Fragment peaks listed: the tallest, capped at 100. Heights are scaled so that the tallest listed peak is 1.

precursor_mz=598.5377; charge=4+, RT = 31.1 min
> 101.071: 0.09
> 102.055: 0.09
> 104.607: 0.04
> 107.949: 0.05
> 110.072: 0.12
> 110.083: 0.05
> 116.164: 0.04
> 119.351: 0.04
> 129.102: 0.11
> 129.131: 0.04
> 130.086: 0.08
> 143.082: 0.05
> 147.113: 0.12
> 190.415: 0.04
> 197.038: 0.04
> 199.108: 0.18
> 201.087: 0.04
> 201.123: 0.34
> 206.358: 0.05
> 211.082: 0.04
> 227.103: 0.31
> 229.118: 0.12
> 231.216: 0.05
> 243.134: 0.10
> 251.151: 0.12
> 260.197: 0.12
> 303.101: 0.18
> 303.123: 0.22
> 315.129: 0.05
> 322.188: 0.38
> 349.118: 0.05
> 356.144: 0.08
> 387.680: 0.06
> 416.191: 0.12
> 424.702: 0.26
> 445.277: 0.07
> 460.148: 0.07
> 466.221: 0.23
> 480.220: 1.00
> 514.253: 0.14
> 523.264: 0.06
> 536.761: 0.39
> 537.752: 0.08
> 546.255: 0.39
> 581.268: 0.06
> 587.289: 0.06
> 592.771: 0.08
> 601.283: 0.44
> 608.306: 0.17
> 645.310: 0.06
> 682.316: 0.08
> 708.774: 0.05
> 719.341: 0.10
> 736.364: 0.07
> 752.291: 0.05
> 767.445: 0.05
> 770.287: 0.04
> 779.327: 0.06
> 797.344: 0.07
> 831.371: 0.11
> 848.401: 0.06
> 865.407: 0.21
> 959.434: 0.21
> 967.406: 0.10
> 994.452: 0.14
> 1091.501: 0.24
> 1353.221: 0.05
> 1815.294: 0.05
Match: HLEHQEGQLEVPEEQM(diox)GQLK 90%
Modified residues: dioxidation on M16; Chemical formula: C100H159N29O37S; Calculated monoisotopic mass: 2390.1172 Da; Precursor error: +1.9 ppm; Explained intensity: 67%; Bonds covered: 15 of 19; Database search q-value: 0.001; Protein match: Involucrin (IVL, P07476)
Fragment matches: 480.220 b8²⁺ | 601.283 b10²⁺ | 536.761 b9²⁺ | 546.255 y9²⁺ | 201.123 int(EV-CO) | 227.103 int(PE) | 1091.501 y9 | 865.407 y7 | 959.434 b8 | 199.108 int(PE-CO) | 608.306 y5 | 994.452 y8 | 251.151 b2 | 147.113 y1 | 229.118 int(EV) | 416.191 b7²⁺ | 110.072 immonium H | 260.197 y2 | 831.371 b7 | 129.102 y1-H2O | 719.341 y6-NH3 | 243.134 int(LE) | 102.055 immonium E | 101.071 immonium Q | 130.086 y1-NH3 | 356.144 int(PEE) | 592.771 b10-NH3²⁺ | 445.277 y4 | 736.364 y6 | 387.680 b6²⁺ | 645.310 b5 | 315.129 int(QEG) | 349.118 int(QM(diox)G)

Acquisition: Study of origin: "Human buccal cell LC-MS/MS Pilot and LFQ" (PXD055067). This sample is of Homo sapiens origin. TRIzol protein extraction from buccal cells, buffer exchange to ammonium bicarbonate, ethyl acetate detergent removal, Lys-C/trypsin digestion; nanoLC C18 EasySpray 2 h gradient, Q Exactive HF-X top20 DDA, label-free quantification. Sample conditions: material: buccal epithelial cells; clinical group: schizophrenia. The digesting enzyme was trypsin. Instrument: Q Exactive HF-X; fragmentation: HCD.